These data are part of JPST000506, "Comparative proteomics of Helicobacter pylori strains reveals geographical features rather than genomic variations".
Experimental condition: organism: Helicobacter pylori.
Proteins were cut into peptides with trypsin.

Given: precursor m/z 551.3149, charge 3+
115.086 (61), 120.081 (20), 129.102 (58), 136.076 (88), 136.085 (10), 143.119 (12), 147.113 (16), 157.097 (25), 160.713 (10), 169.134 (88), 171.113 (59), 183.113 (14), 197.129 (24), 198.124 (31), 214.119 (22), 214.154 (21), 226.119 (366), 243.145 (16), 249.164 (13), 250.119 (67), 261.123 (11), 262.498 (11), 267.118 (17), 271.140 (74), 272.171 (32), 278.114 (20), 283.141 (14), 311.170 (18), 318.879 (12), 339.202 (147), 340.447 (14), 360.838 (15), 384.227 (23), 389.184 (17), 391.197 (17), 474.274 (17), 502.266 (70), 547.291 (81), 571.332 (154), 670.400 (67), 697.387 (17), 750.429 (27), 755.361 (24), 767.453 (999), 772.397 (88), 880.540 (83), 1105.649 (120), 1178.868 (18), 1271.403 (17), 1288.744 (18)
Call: LGVNYPQIPVNK(+57.02)PR
Estimated confidence: favoured, 75%
Measured neutral mass: 1650.923 Da
Marked peaks:
* 129.102 = internal GV-CO
* 136.076 = immonium Y
* 143.119 = a2
* 157.097 = internal GV
* 169.134 = internal PV-CO
* 171.113 = b2
* 197.129 = internal PV
* 198.124 = internal PQ-CO
* 214.119 = internal VN
* 226.119 = internal PQ
* 250.119 = internal NY-CO
* 261.123 = internal YP
* 271.140 = internal GVN
* 272.171 = y2
* 278.114 = internal NY
* 311.170 = internal PVN
* 339.202 = internal PQI
* 384.227 = b4
* 389.184 = internal YPQ
* 502.266 = internal YPQI
* 547.291 = b5
* 571.332 = y4
* 670.400 = y5
* 750.429 = y6-NH3
* 767.453 = y6
* 772.397 = b7
* 880.540 = y7
* 1105.649 = y9